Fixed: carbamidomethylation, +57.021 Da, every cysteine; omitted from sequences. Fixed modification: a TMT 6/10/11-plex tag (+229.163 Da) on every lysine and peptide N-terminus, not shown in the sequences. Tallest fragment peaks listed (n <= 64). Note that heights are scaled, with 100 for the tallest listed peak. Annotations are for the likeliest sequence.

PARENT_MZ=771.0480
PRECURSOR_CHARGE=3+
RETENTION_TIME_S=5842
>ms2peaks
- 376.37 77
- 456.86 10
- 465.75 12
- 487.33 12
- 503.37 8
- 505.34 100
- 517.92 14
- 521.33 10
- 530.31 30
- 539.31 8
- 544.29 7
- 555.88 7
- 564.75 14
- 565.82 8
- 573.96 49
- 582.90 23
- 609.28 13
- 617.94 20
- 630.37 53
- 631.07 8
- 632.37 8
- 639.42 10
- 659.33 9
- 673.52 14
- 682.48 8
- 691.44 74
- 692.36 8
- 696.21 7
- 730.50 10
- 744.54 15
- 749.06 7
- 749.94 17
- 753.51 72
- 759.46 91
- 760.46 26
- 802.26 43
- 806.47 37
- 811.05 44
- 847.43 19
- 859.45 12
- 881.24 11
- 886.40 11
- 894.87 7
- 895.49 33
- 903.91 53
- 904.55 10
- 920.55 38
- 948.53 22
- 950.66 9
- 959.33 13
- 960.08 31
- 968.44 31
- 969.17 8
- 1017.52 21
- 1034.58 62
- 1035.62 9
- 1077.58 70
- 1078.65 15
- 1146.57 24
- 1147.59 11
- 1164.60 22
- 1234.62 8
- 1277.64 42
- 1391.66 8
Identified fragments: 376.37 is y1; 505.34 is y2; 691.44 is y3; 806.47 is y4; 920.55 is y5; 1034.58 is y6; 517.92 is y6^2+; 1234.62 is y8; 617.94 is y8^2+; 682.48 is y9^2+; 503.37 is b2; 632.37 is b3; 847.43 is b5; 948.53 is b6; 1077.58 is b7; 539.31 is b7^2+; 1164.60 is b8; 582.90 is b8^2+; 1277.64 is b9; 639.42 is b9^2+; 1391.66 is b10; 753.51 is b11^2+; 811.05 is b12^2+; 903.91 is b13^2+; 968.44 is b14^2+; 487.33 is y2-H2O; 1017.52 is y6-NH3; 530.31 is b7-H2O^2+; 1146.57 is b8-H2O; 573.96 is b8-H2O^2+; 630.37 is b9-H2O^2+; 744.54 is b11-H2O^2+; 894.87 is b13-H2O^2+; 673.52 is y9-H2O^2+ or y3-H2O; 692.36 is y3 isotope; 1035.62 is y6 isotope; 1078.65 is b7 isotope
Hits:
1. ICEQSTESLNNDWEK (0.99)
Chemical formula: C92[13C]8H157N23[15N]2O35S | Error: +0.8 ppm | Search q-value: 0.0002 | Neutral mass: 2310.122 Da | Order not fixed by the main ion series: I1-C2, Q4-S5

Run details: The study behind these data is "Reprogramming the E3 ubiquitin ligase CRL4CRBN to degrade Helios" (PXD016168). The specimen is from Homo sapiens. Recorded for this sample: run type: fraction series; strain: Jurkat; material: cells; health: T-cell acute lymphoblastic leukemia cell line; time: 4 hours; tmt channels: vehicle (DMSO) x3, ALV1 1 µM, ALV2 1 µM; fraction: 24. The protein sample was treated with trypsin for digestion. MS2 spectra: CID, acquired on Orbitrap Fusion Lumos. Fragment m/z values are accurate only to about 0.5.